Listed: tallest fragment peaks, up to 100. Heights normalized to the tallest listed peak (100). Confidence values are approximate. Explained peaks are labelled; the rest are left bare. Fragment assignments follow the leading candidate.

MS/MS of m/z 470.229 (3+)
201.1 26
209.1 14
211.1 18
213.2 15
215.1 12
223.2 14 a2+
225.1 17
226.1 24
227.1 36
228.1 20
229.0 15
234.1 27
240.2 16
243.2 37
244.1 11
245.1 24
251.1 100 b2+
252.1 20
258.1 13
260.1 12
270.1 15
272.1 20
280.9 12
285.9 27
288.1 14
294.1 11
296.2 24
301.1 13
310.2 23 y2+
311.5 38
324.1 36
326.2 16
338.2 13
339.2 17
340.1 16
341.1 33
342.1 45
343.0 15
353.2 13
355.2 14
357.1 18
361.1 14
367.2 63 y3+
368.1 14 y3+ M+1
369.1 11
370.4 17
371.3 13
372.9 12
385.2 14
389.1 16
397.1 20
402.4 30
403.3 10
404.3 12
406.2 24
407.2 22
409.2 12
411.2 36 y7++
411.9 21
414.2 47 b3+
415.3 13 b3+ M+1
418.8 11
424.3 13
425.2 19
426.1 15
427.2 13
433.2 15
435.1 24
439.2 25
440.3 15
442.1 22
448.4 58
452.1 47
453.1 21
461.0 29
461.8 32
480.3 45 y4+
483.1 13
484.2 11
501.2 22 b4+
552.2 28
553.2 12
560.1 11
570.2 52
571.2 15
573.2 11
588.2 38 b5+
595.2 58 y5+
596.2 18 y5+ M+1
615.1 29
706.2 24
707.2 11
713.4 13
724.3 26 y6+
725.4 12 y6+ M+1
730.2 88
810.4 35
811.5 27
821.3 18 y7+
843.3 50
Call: LHYSSPEDIGYK (high, 99%)
Modifications: none
Elemental formula: C64H93N15O21
Bond coverage: 9 of 11
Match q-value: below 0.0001
Protein match: Thiamine-monophosphate kinase (thiL, O05514)
Position in protein: 54-65
Observed mass: 1407.665 Da

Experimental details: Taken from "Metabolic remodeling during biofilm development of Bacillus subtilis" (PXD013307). The sample derives from Bacillus subtilis subsp. subtilis NCIB 3610 = ATCC 6051 = DSM 10. Recorded for this sample: strain: NCIB 3610; material: pellicle biofilm cells; time: 28 h. Cleavage enzyme: trypsin. Fragmentation type: HCD. Low-resolution MS/MS; allow 0.5 m/z on fragment masses.